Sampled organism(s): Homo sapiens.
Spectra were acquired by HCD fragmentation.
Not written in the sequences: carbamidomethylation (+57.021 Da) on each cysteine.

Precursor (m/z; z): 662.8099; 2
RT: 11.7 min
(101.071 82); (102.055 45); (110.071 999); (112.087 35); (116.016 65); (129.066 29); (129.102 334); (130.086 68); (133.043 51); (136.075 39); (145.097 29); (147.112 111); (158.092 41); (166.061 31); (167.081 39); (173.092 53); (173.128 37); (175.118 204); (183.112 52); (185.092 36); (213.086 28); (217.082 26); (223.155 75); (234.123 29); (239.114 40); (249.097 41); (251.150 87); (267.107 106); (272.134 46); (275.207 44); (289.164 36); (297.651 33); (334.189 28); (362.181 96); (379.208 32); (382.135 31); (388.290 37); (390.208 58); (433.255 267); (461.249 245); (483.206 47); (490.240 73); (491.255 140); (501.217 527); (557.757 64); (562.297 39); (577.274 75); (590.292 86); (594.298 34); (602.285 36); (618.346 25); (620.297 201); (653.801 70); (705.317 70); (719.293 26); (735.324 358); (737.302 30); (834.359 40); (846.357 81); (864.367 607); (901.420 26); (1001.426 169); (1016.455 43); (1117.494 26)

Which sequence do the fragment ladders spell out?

The precursor's neutral mass is 1323.605 Da, given m/z 662.8099 and charge 2+.

Starting from water plus a proton (19.018), the y series reads from the C-terminus:
y1 175.118: +156.100 = R
y2 289.164: +114.046 = N
y3 390.208: +101.044 = T
y4 491.255: +101.047 = T
y5 620.297: +129.042 = E
y6 735.324: +115.027 = D
y7 864.367: +129.043 = E
y8 1001.426: +137.059 = H
Difference between MH+ and the last y ion: 323.19 = residues left unassigned

b fragments, read from the N-terminus, starting with one proton (1.007):
b ion 461.249: +460.242 = residues left unassigned
b ion 590.292: +129.043 = E
b ion 705.317: +115.025 = D
b ion 834.359: +129.042 = E

From these steps alone: (323.19 Da)HEDETTNR.

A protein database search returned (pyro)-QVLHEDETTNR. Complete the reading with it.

- (pyro)-QVL: calculated 323.185, observed 323.19
Whole peptide: calculated 1323.606 Da, measured 1323.605.

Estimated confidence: 99%
Annotation:
175.118 → y1
289.164 → y2
390.208 → y3
491.255 → y4
620.297 → y5
735.324 → y6
864.367 → y7
1001.426 → y8
501.217 → y8²⁺
557.757 → y9²⁺
461.249 → b4
590.292 → b5
705.317 → b6
834.359 → b7
158.092 → y1-NH3
272.134 → y2-NH3
602.285 → y5-H2O
846.357 → y7-H2O
183.112 → a2
433.255 → a4
562.297 → a5
653.801 → p-H2O²⁺
223.155 → internal LH-CO
239.114 → internal HE-CO
249.097 → internal HE-H2O
251.150 → internal LH
267.107 → internal HE
382.135 → internal HED
101.071 → Q immonium
102.055 → E immonium
110.071 → H immonium
112.087 → R-NH3 immonium